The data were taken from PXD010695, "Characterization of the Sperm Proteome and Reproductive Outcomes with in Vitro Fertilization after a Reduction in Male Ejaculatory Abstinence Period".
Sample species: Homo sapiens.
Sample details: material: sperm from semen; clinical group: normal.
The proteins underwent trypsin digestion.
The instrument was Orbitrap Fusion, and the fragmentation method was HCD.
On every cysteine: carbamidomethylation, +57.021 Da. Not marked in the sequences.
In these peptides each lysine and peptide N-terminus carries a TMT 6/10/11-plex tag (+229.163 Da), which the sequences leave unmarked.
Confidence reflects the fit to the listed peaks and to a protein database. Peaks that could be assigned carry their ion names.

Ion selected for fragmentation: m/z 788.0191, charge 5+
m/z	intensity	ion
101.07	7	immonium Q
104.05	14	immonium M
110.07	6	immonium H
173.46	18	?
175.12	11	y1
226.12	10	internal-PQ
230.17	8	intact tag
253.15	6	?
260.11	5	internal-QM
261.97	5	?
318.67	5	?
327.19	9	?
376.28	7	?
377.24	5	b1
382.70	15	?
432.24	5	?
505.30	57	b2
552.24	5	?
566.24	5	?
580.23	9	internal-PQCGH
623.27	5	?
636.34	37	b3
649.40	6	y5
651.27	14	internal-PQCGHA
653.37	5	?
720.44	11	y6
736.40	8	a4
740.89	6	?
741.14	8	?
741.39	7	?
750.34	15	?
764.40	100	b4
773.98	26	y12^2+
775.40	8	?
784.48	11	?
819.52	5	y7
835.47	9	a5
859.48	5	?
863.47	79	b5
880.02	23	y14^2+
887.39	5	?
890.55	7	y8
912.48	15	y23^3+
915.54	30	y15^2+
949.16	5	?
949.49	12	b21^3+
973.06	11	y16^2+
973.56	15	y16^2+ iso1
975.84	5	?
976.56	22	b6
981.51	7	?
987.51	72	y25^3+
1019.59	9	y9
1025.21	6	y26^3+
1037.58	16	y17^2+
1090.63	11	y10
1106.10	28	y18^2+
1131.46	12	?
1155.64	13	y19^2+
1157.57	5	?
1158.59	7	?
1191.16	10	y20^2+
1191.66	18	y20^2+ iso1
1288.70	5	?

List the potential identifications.
FQMQVLPQCGHAVHEDAPDKVAEAVATFLIR
Est. probability: 99%

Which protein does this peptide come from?
Protein phosphatase methylesterase 1 (PPME1, Q9Y570), residues 339 to 369.